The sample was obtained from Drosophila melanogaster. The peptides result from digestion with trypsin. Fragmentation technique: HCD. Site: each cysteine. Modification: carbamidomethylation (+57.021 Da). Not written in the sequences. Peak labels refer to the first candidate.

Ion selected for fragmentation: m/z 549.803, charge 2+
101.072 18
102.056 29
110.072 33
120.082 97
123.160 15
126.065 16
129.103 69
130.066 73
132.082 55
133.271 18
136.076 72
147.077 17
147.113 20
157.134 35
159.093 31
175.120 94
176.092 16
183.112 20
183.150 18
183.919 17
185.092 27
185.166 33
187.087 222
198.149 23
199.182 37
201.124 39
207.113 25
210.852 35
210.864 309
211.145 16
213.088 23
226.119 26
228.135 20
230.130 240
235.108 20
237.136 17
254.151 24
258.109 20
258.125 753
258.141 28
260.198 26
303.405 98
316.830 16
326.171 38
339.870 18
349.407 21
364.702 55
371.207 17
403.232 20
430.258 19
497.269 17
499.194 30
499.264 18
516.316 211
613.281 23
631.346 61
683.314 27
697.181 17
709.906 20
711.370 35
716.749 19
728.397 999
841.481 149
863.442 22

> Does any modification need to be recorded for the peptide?
None.

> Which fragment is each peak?
- 175.120: y1 +R
- 403.232: y3 +VE
- 516.316: y4 +L
- 631.346: y5 +D
- 728.397: y6 +P
- 364.702: y6^2+
- 841.481: y7 +I
- 258.125: b2 +AW
- 371.207: b3 +I
- 711.370: y6-NH3
- 230.130: a2
- 183.150: internal IP-CO
- 185.092: internal PD-CO
- 211.145: internal IP
- 213.088: internal PD
- 326.171: internal IPD
- 102.056: imm. E
- 159.093: imm. W

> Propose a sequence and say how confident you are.
AWIPDLVER (prob. 0.99)

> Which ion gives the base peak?
Peak at m/z 728.397, assigned y6: the last 6 residues (PDLVER), charge 1+.

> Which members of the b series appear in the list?
b2 and b3.